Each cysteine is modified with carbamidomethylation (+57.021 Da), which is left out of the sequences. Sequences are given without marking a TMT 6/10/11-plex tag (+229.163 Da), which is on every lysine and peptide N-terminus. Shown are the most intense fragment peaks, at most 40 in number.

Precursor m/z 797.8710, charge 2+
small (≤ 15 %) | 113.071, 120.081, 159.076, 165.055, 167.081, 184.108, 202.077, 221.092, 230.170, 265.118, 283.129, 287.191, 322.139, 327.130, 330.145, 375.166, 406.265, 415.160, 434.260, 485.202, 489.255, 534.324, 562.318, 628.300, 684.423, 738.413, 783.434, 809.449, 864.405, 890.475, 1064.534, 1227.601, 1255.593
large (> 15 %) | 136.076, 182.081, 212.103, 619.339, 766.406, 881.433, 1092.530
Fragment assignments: {"182.08": "y1", "283.13": "y2", "287.19": "b1", "434.26": "b2", "562.32": "b3", "619.34": "b4", "766.41": "b5", "881.43": "b6", "1092.53": "b8", "1255.59": "b9", "265.12": "y2-H2O", "322.14": "y3-H2O", "485.20": "y4-H2O", "864.41": "b6-NH3", "406.27": "a2", "534.32": "a3", "738.41": "a5", "1064.53": "a8", "1227.60": "a9", "159.08": "int GT", "184.11": "int PN-CO", "212.10": "int PN", "221.09": "int YG", "327.13": "int DPN", "375.17": "int PNY", "120.08": "imm(F)", "136.08": "imm(Y)", "230.17": "cleaved tag"}
Likeliest peptide: GFQGFDPNYGTY
Certainty: near certain
Modifications: only the fixed ones
Chemical formula: C72[13C]4H100N15[15N]O22
Calculated mass: 1593.7303 Da
Precursor error: -1.8 ppm
Intensity explained: 89%
Cleavages seen: 10 of 11
Protein match: TonB-dependent receptor (EU348_06015, A0A411DK81)
Residues: 270-281
Peptide ends: one end was not made by the enzyme

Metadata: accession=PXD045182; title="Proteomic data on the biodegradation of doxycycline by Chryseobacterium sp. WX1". This one is from Chryseobacterium sp. P567. Sample details: strain: WX1; material: cells; time: 24 h; medium: doxycycline degradation medium. Digestion of the proteins employed trypsin. Data were collected with HCD fragmentation on Orbitrap Exploris 480.